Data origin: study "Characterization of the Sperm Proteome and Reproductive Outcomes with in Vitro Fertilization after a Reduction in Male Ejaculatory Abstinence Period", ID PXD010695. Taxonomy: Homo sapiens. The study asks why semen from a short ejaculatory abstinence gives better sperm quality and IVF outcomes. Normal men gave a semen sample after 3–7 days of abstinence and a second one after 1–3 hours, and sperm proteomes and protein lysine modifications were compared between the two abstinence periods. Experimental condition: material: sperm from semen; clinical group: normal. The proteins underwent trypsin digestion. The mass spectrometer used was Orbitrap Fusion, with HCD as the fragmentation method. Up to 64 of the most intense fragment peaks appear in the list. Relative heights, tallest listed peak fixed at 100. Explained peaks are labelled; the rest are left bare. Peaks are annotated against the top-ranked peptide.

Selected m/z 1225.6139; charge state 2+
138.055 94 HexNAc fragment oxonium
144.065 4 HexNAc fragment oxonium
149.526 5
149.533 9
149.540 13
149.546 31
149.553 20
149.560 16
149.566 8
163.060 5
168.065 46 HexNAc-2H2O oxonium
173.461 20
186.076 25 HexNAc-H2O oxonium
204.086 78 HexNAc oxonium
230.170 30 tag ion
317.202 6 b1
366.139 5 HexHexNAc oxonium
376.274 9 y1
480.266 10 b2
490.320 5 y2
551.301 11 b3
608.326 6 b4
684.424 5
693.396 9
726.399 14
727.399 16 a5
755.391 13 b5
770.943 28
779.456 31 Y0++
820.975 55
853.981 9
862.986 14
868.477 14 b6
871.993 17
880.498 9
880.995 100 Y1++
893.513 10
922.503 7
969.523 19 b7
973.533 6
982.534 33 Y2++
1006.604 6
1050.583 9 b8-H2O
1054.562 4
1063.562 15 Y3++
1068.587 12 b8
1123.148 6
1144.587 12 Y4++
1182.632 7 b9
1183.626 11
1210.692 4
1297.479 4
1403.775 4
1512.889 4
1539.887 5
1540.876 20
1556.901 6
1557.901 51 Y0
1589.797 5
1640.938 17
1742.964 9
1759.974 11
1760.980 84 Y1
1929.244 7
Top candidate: [+229.1629]-SYAGFLTVN[+892.3172]K[+229.1629]
Reliability: 0.90
Theoretical neutral mass: 2449.2140 Da | Mass error: -0.3 ppm | Intensity explained: 63%